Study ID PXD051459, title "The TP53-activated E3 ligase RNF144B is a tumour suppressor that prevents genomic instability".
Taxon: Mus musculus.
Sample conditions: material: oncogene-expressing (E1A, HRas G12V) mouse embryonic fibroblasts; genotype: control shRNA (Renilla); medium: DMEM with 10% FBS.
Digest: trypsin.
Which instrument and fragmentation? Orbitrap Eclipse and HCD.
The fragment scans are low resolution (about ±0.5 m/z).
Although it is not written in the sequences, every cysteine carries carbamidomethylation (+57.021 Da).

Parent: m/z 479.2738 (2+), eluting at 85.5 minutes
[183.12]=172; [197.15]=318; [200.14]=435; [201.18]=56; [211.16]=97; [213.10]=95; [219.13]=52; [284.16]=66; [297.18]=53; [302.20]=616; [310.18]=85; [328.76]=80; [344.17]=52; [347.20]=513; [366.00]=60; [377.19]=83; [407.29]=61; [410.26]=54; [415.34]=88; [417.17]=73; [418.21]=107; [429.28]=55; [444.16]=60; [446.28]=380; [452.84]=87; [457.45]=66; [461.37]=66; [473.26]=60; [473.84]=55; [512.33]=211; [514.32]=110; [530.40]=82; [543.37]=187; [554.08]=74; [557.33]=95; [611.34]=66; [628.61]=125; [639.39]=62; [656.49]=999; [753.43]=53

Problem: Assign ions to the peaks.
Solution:
  302.20 y3
  415.34 y4
  512.33 y5
  611.34 y6
  200.14 b2
  347.20 b3
  446.28 b4
  543.37 b5
  656.49 b6
  753.43 b7
  284.16 y3-H2O
  183.12 b2-NH3
  429.28 b4-NH3
  639.39 b6-NH3

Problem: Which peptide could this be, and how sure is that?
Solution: AQFVPLPVS (99%)

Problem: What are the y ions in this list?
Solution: y3, y4, y5 and y6.

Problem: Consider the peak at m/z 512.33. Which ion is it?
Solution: mz=512.33; ion=y5; description=the last 5 residues (PLPVS), charge 1+

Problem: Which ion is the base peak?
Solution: The ion b6 gives the peak at m/z 656.49; it corresponds to the first 6 residues (AQFVPL), charge 1+.

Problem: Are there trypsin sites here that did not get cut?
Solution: The peptide contains none.